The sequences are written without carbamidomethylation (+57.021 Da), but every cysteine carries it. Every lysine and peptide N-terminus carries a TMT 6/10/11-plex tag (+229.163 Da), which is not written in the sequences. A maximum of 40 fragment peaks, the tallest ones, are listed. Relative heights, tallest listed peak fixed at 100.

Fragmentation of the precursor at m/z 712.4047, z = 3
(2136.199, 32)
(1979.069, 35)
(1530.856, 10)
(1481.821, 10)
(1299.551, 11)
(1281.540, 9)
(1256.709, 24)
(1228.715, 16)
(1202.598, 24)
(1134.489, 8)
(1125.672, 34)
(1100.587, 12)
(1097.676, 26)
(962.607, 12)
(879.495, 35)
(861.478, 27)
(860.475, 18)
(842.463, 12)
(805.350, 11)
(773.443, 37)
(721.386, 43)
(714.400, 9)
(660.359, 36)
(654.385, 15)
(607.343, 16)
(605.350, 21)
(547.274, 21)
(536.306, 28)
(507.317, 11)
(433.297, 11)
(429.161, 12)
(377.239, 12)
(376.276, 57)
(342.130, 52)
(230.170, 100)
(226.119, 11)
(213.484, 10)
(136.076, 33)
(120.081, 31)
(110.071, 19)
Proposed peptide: FLDKYMPQFMK - confident, 99%
Formula: C93[13C]12H162N17[15N]3O22S2
Explained intensity: 47%
Backbone bonds with an ion: 8 of 10
Source protein: Oligoribonuclease, mitochondrial (REXO2, Q9Y3B8)
Measured neutral mass: 2134.192 Da
Order not fixed by the main ion series: L2-D3, P7-Q8
Assigned peaks:
imm F	120.08
imm Y	136.08
intact tag	230.17
y1	376.28
b1	377.24
y2	507.32
b3	605.35
y3	654.39
y5	879.50
b4	962.61
a5	1097.68
b5	1125.67
a6	1228.72
b6	1256.71
b8	1481.82
y8	1530.86

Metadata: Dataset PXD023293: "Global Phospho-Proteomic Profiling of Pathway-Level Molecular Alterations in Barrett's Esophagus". The biological material was derived from Homo sapiens. Conditions of this sample: material: esophageal biopsy; multiplexed: Barrett's esophagus, paired adjacent normal and non-Barrett's control biopsies. The peptides come from proteins digested with trypsin. Instrument | Q Exactive HF-X. Charge deconvolution was applied to those fragments whose charge was readable.